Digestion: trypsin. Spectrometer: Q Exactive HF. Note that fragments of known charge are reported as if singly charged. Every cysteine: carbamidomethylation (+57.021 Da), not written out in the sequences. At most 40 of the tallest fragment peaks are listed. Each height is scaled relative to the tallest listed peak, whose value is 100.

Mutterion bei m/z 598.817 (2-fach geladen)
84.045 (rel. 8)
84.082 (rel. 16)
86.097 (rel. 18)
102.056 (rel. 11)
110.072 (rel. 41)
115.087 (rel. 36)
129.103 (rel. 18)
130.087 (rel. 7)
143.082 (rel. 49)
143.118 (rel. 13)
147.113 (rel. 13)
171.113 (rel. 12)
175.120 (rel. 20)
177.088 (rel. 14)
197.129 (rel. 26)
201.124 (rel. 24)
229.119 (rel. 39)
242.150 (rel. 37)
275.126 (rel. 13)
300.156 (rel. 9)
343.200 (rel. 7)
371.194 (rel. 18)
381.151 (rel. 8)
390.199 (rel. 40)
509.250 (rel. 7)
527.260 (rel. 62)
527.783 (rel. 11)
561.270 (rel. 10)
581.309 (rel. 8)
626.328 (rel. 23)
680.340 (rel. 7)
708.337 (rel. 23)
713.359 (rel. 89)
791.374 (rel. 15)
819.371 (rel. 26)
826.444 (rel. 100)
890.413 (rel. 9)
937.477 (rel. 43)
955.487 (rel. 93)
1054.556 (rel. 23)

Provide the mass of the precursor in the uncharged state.
1195.619 Da, the result of (m/z minus 1.00728) times 2.

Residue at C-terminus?
Lysine, symbol K.

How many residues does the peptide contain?
Length: 12 residues.

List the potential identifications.
AAVELSVHGGEK
Reliability: 0.99
Lower-ranked matches: none close

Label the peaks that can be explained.
147.113 y_1, 390.199 y_4, 527.260 y_5, 626.328 y_6, 713.359 y_7, 826.444 y_8, 955.487 y_9, 1054.556 y_10, 527.783 y_10++, 143.082 b_2, 242.150 b_3, 371.194 b_4, 129.103 y_1-H2O, 130.087 y_1-NH3, 509.250 y_5-H2O, 937.477 y_9-H2O, 115.087 a_2, 343.200 a_4, 143.118 int. AV-CO, 171.113 int. AV, 201.124 int. LS, 229.119 int. VE, 300.156 int. AVE, 381.151 int. HGGE, 84.045 Imm-E-H2O, 84.082 Imm-K-NH3, 86.097 Imm-L/I, 102.056 Imm-E, 110.072 Imm-H

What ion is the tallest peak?
The ion y_8 accounts for m/z 826.444: the last 8 residues (LSVHGGEK), charge 1+.

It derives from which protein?
Arginine biosynthesis bifunctional protein ArgJ (argJ, A0ABY3ZCK8), residues 129 to 140.

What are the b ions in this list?
b2, b3 and b4.